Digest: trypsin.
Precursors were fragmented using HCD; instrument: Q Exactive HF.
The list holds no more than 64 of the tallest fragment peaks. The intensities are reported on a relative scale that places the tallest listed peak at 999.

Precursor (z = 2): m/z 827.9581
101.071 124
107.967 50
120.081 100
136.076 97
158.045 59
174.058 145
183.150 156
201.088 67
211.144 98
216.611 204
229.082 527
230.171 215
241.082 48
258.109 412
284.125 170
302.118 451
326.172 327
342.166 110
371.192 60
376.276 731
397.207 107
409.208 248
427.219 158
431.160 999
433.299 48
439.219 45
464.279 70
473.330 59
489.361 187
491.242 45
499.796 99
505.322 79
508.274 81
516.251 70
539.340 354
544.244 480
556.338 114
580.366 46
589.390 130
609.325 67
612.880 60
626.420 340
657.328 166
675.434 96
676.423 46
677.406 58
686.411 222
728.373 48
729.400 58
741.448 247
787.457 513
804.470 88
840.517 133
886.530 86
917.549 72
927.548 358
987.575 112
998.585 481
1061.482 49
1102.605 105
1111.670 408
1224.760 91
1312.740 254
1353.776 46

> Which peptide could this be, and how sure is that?
[+42.0106]-MQEIIASVDHIK[+229.1629]
Estimated confidence: almost certain

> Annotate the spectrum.
mz,ion
101.071,Imm-Q
174.058,b1
230.171,cleaved tag
258.109,int QE
302.118,b2
371.192,int QEI
376.276,y1
431.160,b3
464.279,y6++
489.361,y2
499.796,y7++
516.251,a4
544.244,b4
556.338,y8++
612.880,y9++
626.420,y3
657.328,b5
677.406,y10++
728.373,b6
741.448,y4
840.517,y5
927.548,y6
998.585,y7
1111.670,y8
1224.760,y9